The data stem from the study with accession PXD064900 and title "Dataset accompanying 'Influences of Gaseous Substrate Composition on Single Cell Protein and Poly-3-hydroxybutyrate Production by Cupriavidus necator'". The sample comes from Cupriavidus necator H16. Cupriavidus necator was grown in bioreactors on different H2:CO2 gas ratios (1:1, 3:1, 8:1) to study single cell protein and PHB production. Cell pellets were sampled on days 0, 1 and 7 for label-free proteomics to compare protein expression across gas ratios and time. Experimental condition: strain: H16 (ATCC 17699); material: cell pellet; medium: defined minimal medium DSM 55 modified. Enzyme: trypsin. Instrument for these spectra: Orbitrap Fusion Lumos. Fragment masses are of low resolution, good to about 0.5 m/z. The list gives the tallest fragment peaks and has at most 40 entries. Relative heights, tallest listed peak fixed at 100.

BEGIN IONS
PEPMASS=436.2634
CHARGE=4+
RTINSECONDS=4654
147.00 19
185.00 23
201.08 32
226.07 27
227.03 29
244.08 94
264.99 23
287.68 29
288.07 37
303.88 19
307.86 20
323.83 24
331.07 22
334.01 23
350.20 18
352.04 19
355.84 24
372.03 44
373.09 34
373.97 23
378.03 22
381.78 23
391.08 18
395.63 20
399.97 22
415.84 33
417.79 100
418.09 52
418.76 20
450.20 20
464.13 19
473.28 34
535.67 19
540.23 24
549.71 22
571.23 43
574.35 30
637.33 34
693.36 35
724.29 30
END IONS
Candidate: LDKFGRPLLGATTKPK (prob. 99%)
Mods: none
Share of listed intensity explained: 36%
Bond coverage: 8 of 15
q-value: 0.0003
Peaks accounted for: y(1) = 147.00, a(2) = 201.08, y(2)-H2O = 226.07, y(2)-NH3 = 227.03, y(2) = 244.08, y(5)++ = 287.68, y(3) = 372.03, b(8)++ = 464.13, y(4) = 473.28, b(10)-H2O++ = 540.23, b(10)++ = 549.71, y(5) = 574.35, y(13)++ = 693.36